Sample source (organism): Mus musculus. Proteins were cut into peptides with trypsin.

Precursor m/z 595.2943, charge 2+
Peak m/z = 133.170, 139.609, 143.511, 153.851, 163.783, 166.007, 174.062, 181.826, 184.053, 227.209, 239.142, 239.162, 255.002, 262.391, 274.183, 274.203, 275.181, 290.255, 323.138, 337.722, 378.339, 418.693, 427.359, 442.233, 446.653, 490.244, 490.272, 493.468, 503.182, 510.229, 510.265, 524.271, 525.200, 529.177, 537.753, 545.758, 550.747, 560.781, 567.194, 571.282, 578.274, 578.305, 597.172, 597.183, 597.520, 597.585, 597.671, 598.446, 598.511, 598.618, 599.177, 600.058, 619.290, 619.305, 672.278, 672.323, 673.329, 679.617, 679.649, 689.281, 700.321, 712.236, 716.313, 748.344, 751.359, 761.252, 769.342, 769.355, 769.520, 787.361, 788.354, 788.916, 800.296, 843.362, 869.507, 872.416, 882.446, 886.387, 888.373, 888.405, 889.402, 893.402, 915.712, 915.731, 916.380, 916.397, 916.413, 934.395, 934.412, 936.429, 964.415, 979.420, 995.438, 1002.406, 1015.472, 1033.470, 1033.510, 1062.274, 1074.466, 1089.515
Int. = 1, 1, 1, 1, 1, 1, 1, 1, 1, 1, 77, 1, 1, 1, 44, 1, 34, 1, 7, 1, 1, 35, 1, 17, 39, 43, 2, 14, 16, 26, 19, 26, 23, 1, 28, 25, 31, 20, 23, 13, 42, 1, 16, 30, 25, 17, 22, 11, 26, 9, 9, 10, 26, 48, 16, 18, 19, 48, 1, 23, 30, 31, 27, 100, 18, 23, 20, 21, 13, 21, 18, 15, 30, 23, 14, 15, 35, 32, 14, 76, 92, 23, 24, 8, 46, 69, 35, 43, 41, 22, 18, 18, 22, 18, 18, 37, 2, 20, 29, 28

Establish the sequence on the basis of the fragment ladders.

Charge 2+ and m/z 595.2943 put the neutral mass of the precursor at 1188.574 Da.

Starting from water plus a proton (19.018), the y series reads from the C-terminus:
y2 274.183: +255.165 = a gap consistent with R + V
y? 619.305: +345.122 = a gap, left open
y? 748.344: +129.039 = E
y? 934.412: +186.068 = a gap consistent with W, or A + D, or E + G
Step from the final y ion to the whole peptide (MH+): 255.17 = a gap consistent with R + V

Starting from a proton (1.007), the b series reads from the N-terminus:
b? 442.233: +441.226 = a gap, left open
b? 571.282: +129.049 = E
b? 700.321: +129.039 = E
b? 787.361: +87.040 = S
b? 916.397: +129.036 = E
b? 1015.472: +99.075 = V
Remaining mass between the last b ion and MH+ - H2O: 156.10 = R

Together the steps give <gap 255.17><gap 186.068>EESEVR, with each open stretch written as its mass.

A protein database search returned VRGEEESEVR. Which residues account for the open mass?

255.17 Da is VR, whose residues add up to 255.170.
186.068 Da is GE, whose residues add up to 186.064.
Whole peptide: calculated 1188.573 Da, measured 1188.574.

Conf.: 0.99
Annotated peaks: 274.18 = y2 | 442.23 = b4 | 545.76 = y9^2 | 571.28 = b5 | 619.31 = y5 | 700.32 = b6 | 748.34 = y6 | 769.34 = b7-H2O | 787.36 = b7 | 888.41 = a8 | 916.40 = b8 | 934.41 = y8 | 1015.47 = b9